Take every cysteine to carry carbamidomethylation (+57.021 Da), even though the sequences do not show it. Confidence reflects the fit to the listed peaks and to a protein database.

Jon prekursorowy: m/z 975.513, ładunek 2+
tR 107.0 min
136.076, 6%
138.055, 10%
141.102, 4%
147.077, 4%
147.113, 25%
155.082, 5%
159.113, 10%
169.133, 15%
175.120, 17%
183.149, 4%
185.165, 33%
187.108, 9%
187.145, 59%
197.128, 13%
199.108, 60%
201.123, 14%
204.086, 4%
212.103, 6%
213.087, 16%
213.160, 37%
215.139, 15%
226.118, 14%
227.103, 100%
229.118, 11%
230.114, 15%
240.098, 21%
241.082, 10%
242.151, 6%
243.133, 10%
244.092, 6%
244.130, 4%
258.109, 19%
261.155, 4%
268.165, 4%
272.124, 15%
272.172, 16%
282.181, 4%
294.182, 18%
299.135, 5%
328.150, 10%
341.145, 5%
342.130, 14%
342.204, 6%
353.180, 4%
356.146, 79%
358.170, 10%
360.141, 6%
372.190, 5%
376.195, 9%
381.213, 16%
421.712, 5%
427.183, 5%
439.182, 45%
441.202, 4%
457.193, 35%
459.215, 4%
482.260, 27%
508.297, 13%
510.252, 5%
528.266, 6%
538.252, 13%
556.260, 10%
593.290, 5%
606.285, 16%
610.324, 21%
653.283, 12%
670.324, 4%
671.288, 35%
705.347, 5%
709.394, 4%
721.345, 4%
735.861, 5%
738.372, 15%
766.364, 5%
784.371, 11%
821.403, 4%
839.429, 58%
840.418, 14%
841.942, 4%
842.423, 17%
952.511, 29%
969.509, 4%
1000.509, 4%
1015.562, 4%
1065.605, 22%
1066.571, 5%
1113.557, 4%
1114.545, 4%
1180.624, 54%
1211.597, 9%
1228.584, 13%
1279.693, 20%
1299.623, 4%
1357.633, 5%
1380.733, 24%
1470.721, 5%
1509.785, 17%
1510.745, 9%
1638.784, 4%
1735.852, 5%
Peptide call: TLPEETVDLITQQTSFK, 99%
Monoisotopic mass: 1948.9993 Da | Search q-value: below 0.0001 | Protein: Sulfotransferase (LOC101088902, A0ABI7ZWZ8) | Residues: 214-230 | Species: Felis catus | Observed mass: 1949.011 Da
Matched peaks: 147.113 = y1, 187.145 = a2, 197.128 = b2-H2O, 215.139 = b2, 294.182 = y2, 342.130 = internal EET-H2O, 342.204 = internal DLI, 356.146 = internal PEE, 358.170 = internal TQQ, 360.141 = internal EET, 381.213 = y3, 457.193 = internal PEET, 482.260 = y4, 556.260 = internal PEETV, 593.290 = y5-NH3, 610.324 = y5, 671.288 = internal PEETVD, 721.345 = y6-NH3, 738.372 = y6, 839.429 = y7, 952.511 = y8, 1065.605 = y9, 1180.624 = y10, 1279.693 = y11, 1380.733 = y12, 1509.785 = y13

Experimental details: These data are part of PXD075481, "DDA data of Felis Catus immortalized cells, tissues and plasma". organism=Felis catus. The sample: material: brain tissue; health: healthy. Protein digestion was performed with trypsin. Peptides were fragmented with HCD and the spectra were recorded on Q Exactive HF.